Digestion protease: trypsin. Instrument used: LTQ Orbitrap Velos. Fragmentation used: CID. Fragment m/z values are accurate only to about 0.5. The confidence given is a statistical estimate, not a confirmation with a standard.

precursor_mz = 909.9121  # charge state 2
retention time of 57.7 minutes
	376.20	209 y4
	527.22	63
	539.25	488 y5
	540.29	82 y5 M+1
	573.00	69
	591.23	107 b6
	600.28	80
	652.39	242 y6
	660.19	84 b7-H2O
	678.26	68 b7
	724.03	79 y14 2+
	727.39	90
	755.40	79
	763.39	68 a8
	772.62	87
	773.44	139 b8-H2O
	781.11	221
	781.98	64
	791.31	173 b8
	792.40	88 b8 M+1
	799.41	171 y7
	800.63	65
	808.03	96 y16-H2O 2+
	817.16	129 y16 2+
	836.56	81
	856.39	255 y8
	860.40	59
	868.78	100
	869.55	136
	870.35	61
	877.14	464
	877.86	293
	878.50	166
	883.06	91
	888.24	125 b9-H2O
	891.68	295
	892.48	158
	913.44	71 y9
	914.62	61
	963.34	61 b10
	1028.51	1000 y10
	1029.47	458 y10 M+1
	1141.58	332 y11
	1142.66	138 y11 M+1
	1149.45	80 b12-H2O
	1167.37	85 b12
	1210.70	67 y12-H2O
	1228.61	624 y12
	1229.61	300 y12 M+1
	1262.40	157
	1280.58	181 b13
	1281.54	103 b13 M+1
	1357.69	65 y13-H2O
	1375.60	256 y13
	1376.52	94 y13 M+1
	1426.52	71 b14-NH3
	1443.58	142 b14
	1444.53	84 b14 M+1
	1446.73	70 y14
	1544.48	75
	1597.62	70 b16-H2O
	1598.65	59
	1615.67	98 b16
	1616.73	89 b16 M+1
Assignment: GEADAM[Oxidation]SLDGGFIYTAGK (0.99)
Modifications: oxidation on M6
Calculated monoisotopic mass: 1817.8142 Da
Share of listed intensity explained: 70%
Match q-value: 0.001
Order taken from the database: G1-E2, A3-D4, T15-A16, G17-K18